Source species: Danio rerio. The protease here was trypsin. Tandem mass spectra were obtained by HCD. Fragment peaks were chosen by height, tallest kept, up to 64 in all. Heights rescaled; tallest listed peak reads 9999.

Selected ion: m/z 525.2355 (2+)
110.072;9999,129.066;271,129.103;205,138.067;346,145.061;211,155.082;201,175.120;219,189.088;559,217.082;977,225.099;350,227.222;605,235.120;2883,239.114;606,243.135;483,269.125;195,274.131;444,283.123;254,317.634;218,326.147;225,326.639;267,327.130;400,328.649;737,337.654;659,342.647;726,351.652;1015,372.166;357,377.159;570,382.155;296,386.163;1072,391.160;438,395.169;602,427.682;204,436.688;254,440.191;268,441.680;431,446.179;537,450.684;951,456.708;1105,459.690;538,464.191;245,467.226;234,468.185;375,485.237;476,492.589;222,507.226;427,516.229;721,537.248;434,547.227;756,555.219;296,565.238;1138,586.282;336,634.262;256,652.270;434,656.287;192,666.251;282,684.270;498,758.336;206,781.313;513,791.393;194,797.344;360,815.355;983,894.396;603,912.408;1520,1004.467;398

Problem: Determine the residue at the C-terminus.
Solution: Leucine or isoleucine [L/I].

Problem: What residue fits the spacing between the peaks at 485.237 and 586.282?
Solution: The spacing of 101.045 matches threonine (T), whose residue mass is 101.048.

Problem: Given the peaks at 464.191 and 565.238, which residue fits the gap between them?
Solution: Between the peaks lies a gap of 101.047, matching threonine (T), for which the residue mass is 101.048.

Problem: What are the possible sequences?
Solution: HPGGDTHSEL - 99%

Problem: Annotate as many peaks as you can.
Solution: 110.072 immonium H; 155.082 int(PG); 189.088 int(DT-CO); 217.082 int(DT); 225.099 int(HS); 235.120 b2; 239.114 int(TH); 243.135 y2-H2O; 274.131 b3-H2O; 283.123 b6^2; 326.147 int(THS); 327.130 int(PGGD); 342.647 b7-H2O^2; 351.652 b7^2; 386.163 b8-H2O^2; 395.169 b8^2; 446.179 b5-H2O; 450.684 b9-H2O^2; 456.708 y9^2; 459.690 b9^2; 464.191 b5; 467.226 y4-H2O; 485.237 y4; 516.229 precursor-H2O^2; 547.227 b6-H2O; 565.238 b6; 586.282 y5; 758.336 y7; 797.344 y8-H2O; 815.355 y8; 894.396 y9-H2O; 912.408 y9